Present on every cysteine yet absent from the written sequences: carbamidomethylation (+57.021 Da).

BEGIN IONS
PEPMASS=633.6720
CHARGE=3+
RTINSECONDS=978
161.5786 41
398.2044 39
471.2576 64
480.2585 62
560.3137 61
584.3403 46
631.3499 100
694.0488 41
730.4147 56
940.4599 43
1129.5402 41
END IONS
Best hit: KGGDIINNQQTVAGNNKK, probability 0.90
Molecular formula: C78H135N27O28
Theoretical neutral mass: 1897.9970 Da
Precursor mass error: -1.5 ppm
Bonds covered: 6 of 17
Observed mass: 1897.994 Da
Labelled peaks:
y6	631.3499
b5	471.2576
y9(2+)	480.2585
y5	560.3137
y7	730.4147
b6	584.3403
b9	940.4599
b8-NH3(2+)	398.2044

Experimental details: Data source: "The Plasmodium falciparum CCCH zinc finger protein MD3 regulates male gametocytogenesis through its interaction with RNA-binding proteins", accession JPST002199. The digest was prepared with trypsin. Spectra were acquired by HCD fragmentation.